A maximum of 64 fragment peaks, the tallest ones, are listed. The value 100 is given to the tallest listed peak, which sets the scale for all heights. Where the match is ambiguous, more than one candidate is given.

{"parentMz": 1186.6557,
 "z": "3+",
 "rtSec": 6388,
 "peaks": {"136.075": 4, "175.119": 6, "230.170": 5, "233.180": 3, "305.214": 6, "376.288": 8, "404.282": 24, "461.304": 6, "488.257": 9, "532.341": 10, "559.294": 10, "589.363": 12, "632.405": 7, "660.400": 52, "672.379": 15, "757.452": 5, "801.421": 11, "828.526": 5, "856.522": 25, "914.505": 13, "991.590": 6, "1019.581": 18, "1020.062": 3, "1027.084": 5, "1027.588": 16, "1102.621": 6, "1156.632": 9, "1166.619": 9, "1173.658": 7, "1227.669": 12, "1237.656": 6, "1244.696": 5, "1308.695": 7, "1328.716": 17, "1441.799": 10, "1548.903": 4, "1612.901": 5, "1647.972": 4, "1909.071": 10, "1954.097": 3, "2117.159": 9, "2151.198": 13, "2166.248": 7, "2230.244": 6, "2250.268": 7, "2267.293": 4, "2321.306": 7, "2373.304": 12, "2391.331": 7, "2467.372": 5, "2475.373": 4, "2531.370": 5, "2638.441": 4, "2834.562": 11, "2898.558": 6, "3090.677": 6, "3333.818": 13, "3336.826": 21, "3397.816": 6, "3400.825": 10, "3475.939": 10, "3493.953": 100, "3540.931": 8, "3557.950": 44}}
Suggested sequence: (+304.21)-THLSLSHNPEQK(+304.21)GVPTGFVLPIRDIR + a calcium ion in place of two protons (+37.947 Da) (site open) (tentative, 40%)
Measured neutral mass: 3556.945 Da
Fragment annotation:
| m/z | ion |
|---|---|
| 175.119 | y1 |
| 305.214 | tag ion |
| 828.526 | a5 |
| 856.522 | b5 |
| 1019.581 | y8 |
| 1166.619 | y9 |
| 1173.658 | y18-H2O++ |
| 2250.268 | y17-NH3 |
| 2267.293 | y17 |
| 2638.441 | b19 |
| 3557.950 | p |

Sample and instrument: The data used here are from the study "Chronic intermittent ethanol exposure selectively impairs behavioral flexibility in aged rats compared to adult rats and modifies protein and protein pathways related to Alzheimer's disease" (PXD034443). Organism of origin: Rattus norvegicus. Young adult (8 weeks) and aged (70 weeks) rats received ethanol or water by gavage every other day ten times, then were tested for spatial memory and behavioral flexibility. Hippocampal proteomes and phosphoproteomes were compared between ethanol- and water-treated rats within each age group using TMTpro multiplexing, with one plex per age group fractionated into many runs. Sample conditions: material: hippocampus; time: aged (70 weeks old at start); tmt mix: ethanol gavage and water gavage rats; fraction: 22. The digesting enzyme was trypsin. Analysis was carried out on Q Exactive HF.